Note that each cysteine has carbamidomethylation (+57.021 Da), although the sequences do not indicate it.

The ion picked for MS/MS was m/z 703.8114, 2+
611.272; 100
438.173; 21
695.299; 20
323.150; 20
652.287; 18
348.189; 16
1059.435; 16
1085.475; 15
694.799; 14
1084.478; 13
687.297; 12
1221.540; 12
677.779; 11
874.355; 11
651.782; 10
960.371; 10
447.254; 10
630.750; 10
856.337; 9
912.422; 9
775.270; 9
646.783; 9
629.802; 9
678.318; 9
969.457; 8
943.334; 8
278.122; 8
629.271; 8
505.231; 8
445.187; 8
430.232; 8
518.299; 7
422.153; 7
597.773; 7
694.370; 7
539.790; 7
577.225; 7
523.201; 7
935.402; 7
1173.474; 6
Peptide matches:
#1 NAHDGSFCAVNSK: high, 99%
PTMs: only the fixed ones
Neutral mass: 1405.608 Da
Annotation:
* 611.272 = y11²⁺
* 438.173 = b4
* 695.299 = parent-NH3²⁺
* 323.150 = b3
* 348.189 = y3
* 1059.435 = b10
* 1085.475 = y10 M+1
* 694.799 = parent-H2O²⁺
* 1084.478 = y10
* 1221.540 = y11
* 960.371 = b9
* 447.254 = y4
* 630.750 = b12²⁺
* 912.422 = y8
* 646.783 = y12²⁺
* 678.318 = y6
* 969.457 = y9
* 943.334 = b9-NH3
* 445.187 = internal CAVN
* 430.232 = y4-NH3
* 518.299 = y5
* 1173.474 = b11

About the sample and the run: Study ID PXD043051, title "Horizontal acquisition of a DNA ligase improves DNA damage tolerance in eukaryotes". Species sampled: Adineta vaga. Recorded for this sample: material: whole animal soluble protein extract. Enzymatic digestion was performed using trypsin. The instrument used was timsTOF Pro.